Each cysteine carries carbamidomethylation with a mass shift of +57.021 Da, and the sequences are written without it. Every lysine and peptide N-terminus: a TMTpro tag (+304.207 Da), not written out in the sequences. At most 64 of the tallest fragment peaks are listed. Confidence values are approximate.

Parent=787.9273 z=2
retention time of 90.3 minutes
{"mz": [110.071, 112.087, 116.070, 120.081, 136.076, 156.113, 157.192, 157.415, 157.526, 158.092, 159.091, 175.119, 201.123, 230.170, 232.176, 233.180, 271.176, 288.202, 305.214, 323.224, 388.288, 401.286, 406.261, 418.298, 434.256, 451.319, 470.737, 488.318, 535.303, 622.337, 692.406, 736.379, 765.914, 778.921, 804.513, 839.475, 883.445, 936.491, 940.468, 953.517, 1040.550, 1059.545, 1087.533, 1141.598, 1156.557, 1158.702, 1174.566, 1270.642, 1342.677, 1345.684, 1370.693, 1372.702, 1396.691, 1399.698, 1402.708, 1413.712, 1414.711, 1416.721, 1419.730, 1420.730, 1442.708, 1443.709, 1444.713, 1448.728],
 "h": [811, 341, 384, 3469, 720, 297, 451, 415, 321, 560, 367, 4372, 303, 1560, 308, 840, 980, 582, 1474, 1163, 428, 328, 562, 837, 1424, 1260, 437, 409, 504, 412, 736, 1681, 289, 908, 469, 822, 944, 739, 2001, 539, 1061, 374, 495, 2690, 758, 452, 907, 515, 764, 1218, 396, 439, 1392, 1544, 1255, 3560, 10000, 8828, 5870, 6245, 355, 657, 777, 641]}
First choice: ETSNFGFSLLR
Conf.: 99%
Modified residues: only the fixed ones; Calculated monoisotopic mass: 1573.8425 Da; Precursor error: -1.6 ppm; Matched intensity: 35%; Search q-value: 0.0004; Source protein: Protein Z-dependent protease inhibitor (SERPINA10, Q9UK55); Residues: 78-88; Protein's organism: Homo sapiens; Order taken from the database: none
Peak assignments: 112.087 imm R-NH3; 120.081 imm F; 158.092 y1-NH3; 175.119 y1; 271.176 y2-NH3; 288.202 y2; 305.214 intact tag; 401.286 y3; 406.261 a1; 434.256 b1; 488.318 y4; 535.303 b2; 622.337 b3; 692.406 y6; 736.379 b4; 778.921 p-H2O 2+; 839.475 y7; 883.445 b5; 936.491 y8-NH3; 940.468 b6; 953.517 y8; 1040.550 y9; 1059.545 a7; 1087.533 b7; 1141.598 y10; 1156.557 b8-H2O; 1174.566 b8

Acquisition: The sample analysed here came from Homo sapiens. Digestion enzyme: trypsin. The fragmentation method was HCD, and the measurements were made on Orbitrap Exploris 480.